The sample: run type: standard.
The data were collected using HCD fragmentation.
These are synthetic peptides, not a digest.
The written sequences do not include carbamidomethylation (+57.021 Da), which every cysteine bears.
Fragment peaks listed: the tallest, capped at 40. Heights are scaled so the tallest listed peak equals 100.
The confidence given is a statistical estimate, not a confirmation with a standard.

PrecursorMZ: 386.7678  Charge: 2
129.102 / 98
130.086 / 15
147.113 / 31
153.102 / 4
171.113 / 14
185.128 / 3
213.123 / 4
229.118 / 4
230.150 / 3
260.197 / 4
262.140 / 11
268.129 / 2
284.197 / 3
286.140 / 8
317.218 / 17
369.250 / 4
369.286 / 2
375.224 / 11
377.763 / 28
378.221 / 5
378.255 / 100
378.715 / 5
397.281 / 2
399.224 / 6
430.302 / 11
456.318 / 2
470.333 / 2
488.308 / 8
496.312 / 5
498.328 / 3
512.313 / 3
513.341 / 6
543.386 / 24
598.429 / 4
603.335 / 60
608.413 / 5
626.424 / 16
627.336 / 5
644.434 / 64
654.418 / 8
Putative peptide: KTLIGIK
Estimated confidence: 0.99
Not ruled out: n/a
Modified residues: none | Chemical formula: C36H69N9O9 | Calculated monoisotopic mass: 771.5218 Da | Bonds covered: 6 of 6
Identified fragments:
129.102 / 98 y1-H2O
130.086 / 15 y1-NH3
147.113 / 31 y1
153.102 / 4 none
171.113 / 14 int(IG)
185.128 / 3 none
213.123 / 4 b2-NH3
229.118 / 4 none
230.150 / 3 b2
260.197 / 4 y2
262.140 / 11 none
268.129 / 2 none
284.197 / 3 int(LIG)
286.140 / 8 none
317.218 / 17 y3
369.250 / 4 none
369.286 / 2 none
375.224 / 11 none
377.763 / 28 p-H2O 2+
378.221 / 5 none
378.255 / 100 p-NH3 2+
378.715 / 5 none
397.281 / 2 int(LIGI)
399.224 / 6 none
430.302 / 11 y4
456.318 / 2 b4
470.333 / 2 none
488.308 / 8 none
496.312 / 5 b5-NH3
498.328 / 3 none
512.313 / 3 none
513.341 / 6 b5
543.386 / 24 y5
598.429 / 4 a6
603.335 / 60 none
608.413 / 5 b6-H2O
626.424 / 16 b6
627.336 / 5 none
644.434 / 64 y6
654.418 / 8 none